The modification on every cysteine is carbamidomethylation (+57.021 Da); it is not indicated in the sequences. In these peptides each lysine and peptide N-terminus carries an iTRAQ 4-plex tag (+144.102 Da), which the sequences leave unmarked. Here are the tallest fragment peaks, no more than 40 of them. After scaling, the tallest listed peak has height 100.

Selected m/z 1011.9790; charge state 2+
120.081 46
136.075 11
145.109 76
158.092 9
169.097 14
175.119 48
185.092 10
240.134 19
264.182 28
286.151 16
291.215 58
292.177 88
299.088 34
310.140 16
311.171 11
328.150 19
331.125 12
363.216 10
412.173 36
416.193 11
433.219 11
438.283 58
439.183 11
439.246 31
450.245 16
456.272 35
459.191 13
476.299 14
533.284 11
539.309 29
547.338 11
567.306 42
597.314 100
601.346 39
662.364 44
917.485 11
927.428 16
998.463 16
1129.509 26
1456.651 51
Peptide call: FFQPTEMASQDFFQR
Est. probability: 99%
Modifications: only the fixed ones; Bonds covered: 9 of 14; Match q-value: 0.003; From protein: AP-2 complex subunit alpha-2 (Ap2a2, P17427); Location: 825-839; Taxon: Mus musculus; Observed mass: 2021.943 Da; Residues the ladder does not order: P4-E6, S9-D11, F13-Q14
What each peak is: Imm-F at 120.081 | whole tag at 145.109 | y1-NH3 at 158.092 | y1 at 175.119 | a1 at 264.182 | y2-NH3 at 286.151 | b1 at 292.177 | internal PTE-H2O at 310.140 | internal PTE at 328.150 | internal SQD at 331.125 | y3-NH3 at 433.219 | b2 at 439.246 | y3 at 450.245 | internal PTEM at 459.191 | a3 at 539.309 | b3 at 567.306 | y4 at 597.314 | y7 at 927.428 | y8 at 998.463 | y9 at 1129.509 | y12 at 1456.651

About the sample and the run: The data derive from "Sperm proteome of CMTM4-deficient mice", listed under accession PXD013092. Organism(s): Mus musculus. Sample conditions: material: sperm; itraq mix: Cmtm4 knockout and wild type. The digest was prepared with trypsin. Acquired on Q Exactive.